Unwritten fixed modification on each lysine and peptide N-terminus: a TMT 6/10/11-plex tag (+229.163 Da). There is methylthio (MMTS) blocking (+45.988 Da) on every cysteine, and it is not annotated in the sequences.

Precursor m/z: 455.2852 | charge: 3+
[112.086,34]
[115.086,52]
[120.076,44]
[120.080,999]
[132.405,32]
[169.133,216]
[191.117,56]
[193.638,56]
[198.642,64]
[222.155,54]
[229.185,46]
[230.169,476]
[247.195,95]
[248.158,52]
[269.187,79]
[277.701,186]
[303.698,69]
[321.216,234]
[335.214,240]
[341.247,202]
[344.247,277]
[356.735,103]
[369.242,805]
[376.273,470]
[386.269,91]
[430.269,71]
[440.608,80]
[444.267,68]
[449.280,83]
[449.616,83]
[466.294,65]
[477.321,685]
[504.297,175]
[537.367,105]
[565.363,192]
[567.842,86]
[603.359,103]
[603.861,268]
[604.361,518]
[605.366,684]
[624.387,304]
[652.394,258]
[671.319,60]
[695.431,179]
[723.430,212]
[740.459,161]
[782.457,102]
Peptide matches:
- RPVSAFTK [99%]
PTMs: only the fixed ones; Elemental formula: C57[13C]8H108N14[15N]2O15; Calculated mass: 1362.8389 Da; Explained intensity: 50%; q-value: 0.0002; Protein match: Myosin-binding protein C, cardiac-type (Mybpc3, P56741); Protein's organism: Rattus norvegicus
Identified fragments:
[112.086,34] immonium R-NH3
[115.086,52] unknown
[120.076,44] unknown
[120.080,999] immonium F
[132.405,32] unknown
[169.133,216] unknown
[191.117,56] unknown
[193.638,56] b1²⁺
[198.642,64] unknown
[222.155,54] unknown
[229.185,46] unknown
[230.169,476] intact tag
[247.195,95] unknown
[248.158,52] unknown
[269.187,79] unknown
[277.701,186] unknown
[303.698,69] unknown
[321.216,234] unknown
[335.214,240] b4²⁺
[341.247,202] unknown
[344.247,277] unknown
[356.735,103] unknown
[369.242,805] unknown
[376.273,470] y1
[386.269,91] b1
[430.269,71] unknown
[440.608,80] unknown
[444.267,68] b6²⁺
[449.280,83] precursor-H2O³⁺
[449.616,83] precursor-H2O³⁺+i
[466.294,65] b2-NH3
[477.321,685] y2
[504.297,175] unknown
[537.367,105] unknown
[565.363,192] b3-NH3
[567.842,86] unknown
[603.359,103] unknown
[603.861,268] unknown
[604.361,518] unknown
[605.366,684] unknown
[624.387,304] y3
[652.394,258] b4-NH3
[671.319,60] unknown
[695.431,179] y4
[723.430,212] b5-NH3
[740.459,161] b5
[782.457,102] y5

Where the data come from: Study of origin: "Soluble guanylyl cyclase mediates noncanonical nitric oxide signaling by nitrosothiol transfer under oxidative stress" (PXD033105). The study covers Mus musculus and Rattus norvegicus. The proteins were cleaved with trypsin. Acquired on Q Exactive HF.